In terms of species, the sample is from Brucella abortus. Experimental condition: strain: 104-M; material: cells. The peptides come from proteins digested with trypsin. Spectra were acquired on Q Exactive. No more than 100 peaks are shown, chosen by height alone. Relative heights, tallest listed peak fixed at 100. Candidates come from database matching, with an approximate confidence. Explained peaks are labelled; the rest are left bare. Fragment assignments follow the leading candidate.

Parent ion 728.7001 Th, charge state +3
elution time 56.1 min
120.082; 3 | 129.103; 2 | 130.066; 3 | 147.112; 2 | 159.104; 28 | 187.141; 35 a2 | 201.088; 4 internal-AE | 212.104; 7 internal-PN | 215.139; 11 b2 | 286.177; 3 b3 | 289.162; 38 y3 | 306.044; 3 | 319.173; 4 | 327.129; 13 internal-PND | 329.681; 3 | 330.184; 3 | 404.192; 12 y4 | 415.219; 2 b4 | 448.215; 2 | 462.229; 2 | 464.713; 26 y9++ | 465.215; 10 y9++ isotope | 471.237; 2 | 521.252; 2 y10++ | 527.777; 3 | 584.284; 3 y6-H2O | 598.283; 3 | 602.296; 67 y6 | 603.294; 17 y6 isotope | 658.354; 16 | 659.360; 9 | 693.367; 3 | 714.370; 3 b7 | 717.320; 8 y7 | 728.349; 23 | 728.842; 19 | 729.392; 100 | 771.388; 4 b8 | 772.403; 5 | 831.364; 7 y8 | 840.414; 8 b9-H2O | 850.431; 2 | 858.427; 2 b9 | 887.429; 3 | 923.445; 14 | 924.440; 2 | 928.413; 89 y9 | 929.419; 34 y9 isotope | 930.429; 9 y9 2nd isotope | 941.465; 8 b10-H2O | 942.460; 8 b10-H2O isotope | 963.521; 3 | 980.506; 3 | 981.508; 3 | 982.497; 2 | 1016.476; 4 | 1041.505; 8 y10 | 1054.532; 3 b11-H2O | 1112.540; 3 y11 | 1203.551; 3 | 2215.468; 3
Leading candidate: TIAELADGSTIAIPNDPTN(deam)GGR
Estimated probability: 99%
Mods: deamidation on N19 | Explained intensity: 61% | Source protein: Lipoprotein, YaeC family (BruAb1_2148, Q57A91) | Protein positions: 113-134 | Residues the ladder does not order: T1-I2, L5-D7, T10-I11, P17-T18, G20-R22